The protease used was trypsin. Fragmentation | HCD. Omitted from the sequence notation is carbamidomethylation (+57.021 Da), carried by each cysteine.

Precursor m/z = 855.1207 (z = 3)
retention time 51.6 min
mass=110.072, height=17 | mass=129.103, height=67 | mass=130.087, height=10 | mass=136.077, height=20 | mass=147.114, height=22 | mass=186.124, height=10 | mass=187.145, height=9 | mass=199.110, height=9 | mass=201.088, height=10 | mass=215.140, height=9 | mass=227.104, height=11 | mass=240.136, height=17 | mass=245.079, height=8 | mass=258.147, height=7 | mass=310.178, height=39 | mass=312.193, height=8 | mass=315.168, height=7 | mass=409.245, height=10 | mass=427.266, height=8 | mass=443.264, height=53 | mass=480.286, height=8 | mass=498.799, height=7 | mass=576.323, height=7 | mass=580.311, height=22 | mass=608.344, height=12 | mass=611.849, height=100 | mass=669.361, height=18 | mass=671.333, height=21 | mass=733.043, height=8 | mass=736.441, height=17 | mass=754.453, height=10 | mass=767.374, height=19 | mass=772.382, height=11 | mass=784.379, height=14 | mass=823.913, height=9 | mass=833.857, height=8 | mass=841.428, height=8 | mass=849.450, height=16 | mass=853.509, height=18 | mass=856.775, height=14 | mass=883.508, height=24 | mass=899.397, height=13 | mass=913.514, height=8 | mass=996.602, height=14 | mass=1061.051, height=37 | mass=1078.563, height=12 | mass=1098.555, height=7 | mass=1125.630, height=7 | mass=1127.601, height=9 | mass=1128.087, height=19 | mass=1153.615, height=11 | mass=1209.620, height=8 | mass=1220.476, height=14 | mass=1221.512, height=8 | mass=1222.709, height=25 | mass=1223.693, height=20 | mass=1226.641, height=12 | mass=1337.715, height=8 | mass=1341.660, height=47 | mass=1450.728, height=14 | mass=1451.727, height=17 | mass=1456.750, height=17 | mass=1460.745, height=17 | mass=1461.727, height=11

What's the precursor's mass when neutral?
Using (m/z − 1.00728) × 3, the mass is 2562.340 Da.

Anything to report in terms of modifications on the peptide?
Modifications to report: none.

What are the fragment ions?
y1-H2O at 129.103, y1-NH3 at 130.087, imm. Y at 136.077, y1 at 147.114, int GK at 186.124, int TI-CO at 187.145, int PT at 199.110, int TI at 215.140, int PE at 227.104, b2-H2O at 240.136, int ED at 245.079, b2 at 258.147, y2 at 310.178, int PTI at 312.193, b3 at 315.168, y3 at 409.245, b8++ at 427.266, b4 at 443.264, y4 at 480.286, y8++ at 498.799, y5 at 608.344, y10++ at 611.849, y11++ at 669.361, b12++ at 671.333, y6 at 736.441, b7 at 754.453, b14++ at 784.379, p-NH3+++ at 849.450, b8 at 853.509, y7 at 883.508, y8 at 996.602, y18++ at 1061.051, y9 at 1125.630, b20++ at 1127.601, y20++ at 1153.615, b11-NH3 at 1209.620, y10 at 1222.709, b11 at 1226.641, y11 at 1337.715, b12 at 1341.660

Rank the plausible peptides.
* KEGKPTIVEEDDPELFKQAVYK, confident, 99%

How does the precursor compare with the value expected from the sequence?
With a calculated m/z of 855.1145, the error comes to +7.2 ppm.